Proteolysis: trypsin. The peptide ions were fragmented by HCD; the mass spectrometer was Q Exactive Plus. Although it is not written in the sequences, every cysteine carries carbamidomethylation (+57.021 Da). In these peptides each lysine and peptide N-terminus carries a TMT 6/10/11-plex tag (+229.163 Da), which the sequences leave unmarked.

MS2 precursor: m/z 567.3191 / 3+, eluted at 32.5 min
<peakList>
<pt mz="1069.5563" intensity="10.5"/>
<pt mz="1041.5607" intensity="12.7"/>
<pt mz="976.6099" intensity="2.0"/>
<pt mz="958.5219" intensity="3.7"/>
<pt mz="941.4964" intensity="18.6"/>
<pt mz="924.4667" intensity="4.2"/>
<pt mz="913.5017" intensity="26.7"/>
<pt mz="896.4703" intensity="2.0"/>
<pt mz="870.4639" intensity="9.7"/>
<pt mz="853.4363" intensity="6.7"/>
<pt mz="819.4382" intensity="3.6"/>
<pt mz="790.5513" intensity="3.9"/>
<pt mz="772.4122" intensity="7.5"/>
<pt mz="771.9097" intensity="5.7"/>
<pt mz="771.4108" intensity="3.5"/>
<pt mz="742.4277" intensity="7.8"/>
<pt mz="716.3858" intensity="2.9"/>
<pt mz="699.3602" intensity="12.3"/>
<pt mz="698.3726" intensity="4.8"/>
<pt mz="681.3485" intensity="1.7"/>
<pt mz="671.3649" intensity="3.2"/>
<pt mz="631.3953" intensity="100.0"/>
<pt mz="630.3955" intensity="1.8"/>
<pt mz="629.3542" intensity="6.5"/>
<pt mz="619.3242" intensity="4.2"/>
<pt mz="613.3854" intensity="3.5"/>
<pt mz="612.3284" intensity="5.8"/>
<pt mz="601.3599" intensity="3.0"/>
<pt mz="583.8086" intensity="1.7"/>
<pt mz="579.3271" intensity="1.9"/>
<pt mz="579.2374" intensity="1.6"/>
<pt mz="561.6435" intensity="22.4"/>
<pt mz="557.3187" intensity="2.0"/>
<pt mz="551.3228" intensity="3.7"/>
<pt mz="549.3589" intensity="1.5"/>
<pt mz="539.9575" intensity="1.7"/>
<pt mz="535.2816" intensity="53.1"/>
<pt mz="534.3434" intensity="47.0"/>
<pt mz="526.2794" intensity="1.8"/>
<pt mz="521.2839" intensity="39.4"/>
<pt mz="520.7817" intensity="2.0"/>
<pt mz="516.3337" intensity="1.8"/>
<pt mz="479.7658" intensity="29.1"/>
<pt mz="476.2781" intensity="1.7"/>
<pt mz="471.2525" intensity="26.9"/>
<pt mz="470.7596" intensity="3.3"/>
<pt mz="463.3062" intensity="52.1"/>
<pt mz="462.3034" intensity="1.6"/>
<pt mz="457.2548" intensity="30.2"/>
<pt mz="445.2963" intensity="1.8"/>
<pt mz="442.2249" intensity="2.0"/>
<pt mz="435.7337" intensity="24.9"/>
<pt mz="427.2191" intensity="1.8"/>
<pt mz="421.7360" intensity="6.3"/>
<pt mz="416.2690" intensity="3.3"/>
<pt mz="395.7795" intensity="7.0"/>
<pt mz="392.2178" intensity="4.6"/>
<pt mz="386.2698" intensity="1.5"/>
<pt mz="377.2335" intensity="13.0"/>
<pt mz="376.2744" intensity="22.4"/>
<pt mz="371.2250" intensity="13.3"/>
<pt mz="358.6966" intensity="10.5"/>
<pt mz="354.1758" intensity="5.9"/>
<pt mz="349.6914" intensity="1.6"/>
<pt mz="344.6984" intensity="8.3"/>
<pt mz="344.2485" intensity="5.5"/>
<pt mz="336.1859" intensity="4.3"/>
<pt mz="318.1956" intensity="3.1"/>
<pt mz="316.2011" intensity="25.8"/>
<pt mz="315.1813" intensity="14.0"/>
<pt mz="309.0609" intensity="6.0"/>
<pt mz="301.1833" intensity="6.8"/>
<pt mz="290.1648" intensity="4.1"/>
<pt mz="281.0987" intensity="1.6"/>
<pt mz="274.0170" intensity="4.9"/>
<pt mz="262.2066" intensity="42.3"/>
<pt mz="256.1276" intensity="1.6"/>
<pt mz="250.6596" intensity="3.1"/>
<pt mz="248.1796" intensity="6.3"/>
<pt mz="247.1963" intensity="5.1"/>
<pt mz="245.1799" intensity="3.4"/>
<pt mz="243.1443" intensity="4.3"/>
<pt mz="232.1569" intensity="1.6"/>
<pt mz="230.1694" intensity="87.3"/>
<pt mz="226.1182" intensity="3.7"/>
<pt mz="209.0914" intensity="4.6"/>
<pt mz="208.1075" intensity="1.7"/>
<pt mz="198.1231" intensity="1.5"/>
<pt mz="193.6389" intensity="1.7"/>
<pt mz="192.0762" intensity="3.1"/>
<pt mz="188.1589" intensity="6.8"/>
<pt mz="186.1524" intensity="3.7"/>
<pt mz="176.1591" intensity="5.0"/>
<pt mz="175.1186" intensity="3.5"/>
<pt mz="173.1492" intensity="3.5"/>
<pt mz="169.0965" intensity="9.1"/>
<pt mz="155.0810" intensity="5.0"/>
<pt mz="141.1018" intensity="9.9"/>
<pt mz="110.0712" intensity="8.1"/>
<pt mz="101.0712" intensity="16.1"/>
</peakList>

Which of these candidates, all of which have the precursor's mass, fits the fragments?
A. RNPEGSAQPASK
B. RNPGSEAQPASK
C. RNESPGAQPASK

Final answer: C, RNESPGAQPASK.

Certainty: 0.99
Ion assignments:
101.0712,Imm-Q
141.1018,int. PA-CO
155.0810,int. PG
169.0965,int. PA
193.6389,b1++
198.1231,int. QP-CO
226.1182,int. QP
230.1694,cleaved tag
232.1569,y2++
250.6596,b2++
256.1276,int. PAS
315.1813,b3++
316.2011,y4++
349.6914,b4-H2O++
354.1758,int. PGAQ
358.6966,b4++
371.2250,y5-H2O++
376.2744,y1+
386.2698,b1+
427.2191,b6-NH3++
435.7337,b6++
445.2963,y2-H2O+
463.3062,y2+
471.2525,b7++
516.3337,y3-H2O+
526.2794,b8-H2O++
534.3434,y3+
535.2816,b8++
561.6435,prec-NH3+++
583.8086,b9++
601.3599,a3+
612.3284,b3-NH3+
613.3854,y4-H2O+
619.3242,b10++
629.3542,b3+
631.3953,y4+
698.3726,b4-H2O+
699.3602,b4-NH3+
716.3858,b4+
742.4277,y5-NH3+
853.4363,b6-NH3+
870.4639,b6+
913.5017,a7+
924.4667,b7-NH3+
941.4964,b7+
1041.5607,a8+
1069.5563,b8+